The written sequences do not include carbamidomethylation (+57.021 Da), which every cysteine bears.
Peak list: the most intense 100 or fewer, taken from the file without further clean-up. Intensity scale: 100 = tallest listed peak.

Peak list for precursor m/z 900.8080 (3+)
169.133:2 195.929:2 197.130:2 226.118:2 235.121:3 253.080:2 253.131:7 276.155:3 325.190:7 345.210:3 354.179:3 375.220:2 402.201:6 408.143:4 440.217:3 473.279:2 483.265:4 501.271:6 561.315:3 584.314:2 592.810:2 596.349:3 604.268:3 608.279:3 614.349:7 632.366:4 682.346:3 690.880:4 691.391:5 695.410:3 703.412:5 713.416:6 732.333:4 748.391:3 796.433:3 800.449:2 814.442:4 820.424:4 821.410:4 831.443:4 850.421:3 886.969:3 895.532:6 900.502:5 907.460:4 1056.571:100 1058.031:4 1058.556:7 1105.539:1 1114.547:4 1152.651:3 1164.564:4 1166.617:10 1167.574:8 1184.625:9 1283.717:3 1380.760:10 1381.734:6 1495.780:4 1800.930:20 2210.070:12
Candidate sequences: {"TTQAVIVSIYEDPVQPQQAASVVEK": 0.99}
Modifications: none
Molecular formula: C119H194N30O41
Monoisotopic mass: 2699.4018 Da
Matched intensity: 66%
Bond coverage: 16 of 24
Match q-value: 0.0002
Source protein: Profilin (chic, P25843)
Taxon: Drosophila melanogaster
Explained peaks: int(PV-CO) (169.133), int(PV) (197.130), int(QP) (226.118), y2 (276.155), int(QPQ) (354.179), y3 (375.220), b4 (402.201), int(YED) (408.143), int(DPVQ) (440.217), b5-H2O (483.265), b5 (501.271), y5 (561.315), y11-NH3++ (584.314), y11++ (592.810), b6-H2O (596.349), b6 (614.349), y6 (632.366), y13++ (690.880), b7-H2O (695.410), y7 (703.412), b7 (713.416), y14++ (748.391), b8 (800.449), y8-NH3 (814.442), y8 (831.443), b9-H2O (895.532), y10 (1056.571), y11-H2O (1166.617), y11 (1184.625), y12 (1283.717), y13 (1380.760), y14 (1495.780), b21-NH3 (2210.070)

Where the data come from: The sample was sourced from Drosophila melanogaster. Experimental condition: strain: S2 cells; material: nuclear extract; extract: immunoprecipitation eluate. The sample was digested using trypsin. Tandem mass spectra were obtained on Orbitrap Fusion Lumos.